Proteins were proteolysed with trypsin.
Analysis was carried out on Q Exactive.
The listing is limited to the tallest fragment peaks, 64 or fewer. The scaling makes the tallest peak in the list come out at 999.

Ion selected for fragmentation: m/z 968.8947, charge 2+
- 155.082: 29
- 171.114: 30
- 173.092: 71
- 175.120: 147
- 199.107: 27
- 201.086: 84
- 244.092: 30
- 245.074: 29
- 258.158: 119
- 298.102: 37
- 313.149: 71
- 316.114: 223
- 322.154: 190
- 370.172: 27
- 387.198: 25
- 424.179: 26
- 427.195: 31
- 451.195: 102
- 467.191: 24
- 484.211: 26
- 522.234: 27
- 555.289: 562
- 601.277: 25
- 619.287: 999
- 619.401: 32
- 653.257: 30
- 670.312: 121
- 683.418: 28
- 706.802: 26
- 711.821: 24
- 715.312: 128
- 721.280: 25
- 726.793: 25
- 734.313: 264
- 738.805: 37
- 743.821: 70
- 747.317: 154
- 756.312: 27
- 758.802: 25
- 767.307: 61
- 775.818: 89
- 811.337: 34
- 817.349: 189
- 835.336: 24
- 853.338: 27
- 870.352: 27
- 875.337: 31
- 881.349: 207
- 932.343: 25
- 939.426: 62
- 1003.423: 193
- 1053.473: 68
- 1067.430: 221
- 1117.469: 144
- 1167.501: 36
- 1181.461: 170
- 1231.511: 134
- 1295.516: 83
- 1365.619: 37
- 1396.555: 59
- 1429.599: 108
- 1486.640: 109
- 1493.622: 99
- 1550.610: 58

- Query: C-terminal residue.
  Arginine, symbol R.

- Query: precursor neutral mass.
  The neutral mass is 1935.775 Da, from (m/z − 1.00728) × 2.

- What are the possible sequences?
  AEDAGPTNNWM(ox)DPAEM(ox)R
Certainty: confident, 99%

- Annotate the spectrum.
  GP internal (155.082); PT-CO internal (171.114); a2 (173.092); y1 (175.120); PT internal (199.107); b2 (201.086); DAG internal (244.092); y2-CH4SO (258.158); b3-H2O (298.102); PTN internal (313.149); b3 (316.114); y2 (322.154); GPTN internal (370.172); y3-CH4SO (387.198); PTNN internal (427.195); y3 (451.195); y4 (522.234); y5-CH4SO (555.289); y5-H2O (601.277); y5 (619.287); y6-CH4SO (670.312); y12-CH4SO++ (715.312); y6 (734.313); y12-NH3++ (738.805); y13-CH4SO++ (743.821); y12++ (747.317); b8 (756.312); y13-NH3++ (767.307); y13++ (775.818); y14++ (811.337); y7-CH4SO (817.349); b9-NH3 (853.338); b9 (870.352); y7 (881.349); y8-CH4SO (1003.423); y8 (1067.430); y9-CH4SO (1117.469); y9 (1181.461); y10-CH4SO (1231.511); y10 (1295.516); y11 (1396.555); y13-CH4SO (1486.640); y12 (1493.622); y13 (1550.610)

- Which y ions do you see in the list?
  y1, y2, y3, y4, y5, y6, y7, y8, y9, y10, y11, y12, y13 and y14.

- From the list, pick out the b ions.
  b2, b3, b8 and b9.

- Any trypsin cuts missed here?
  It has none.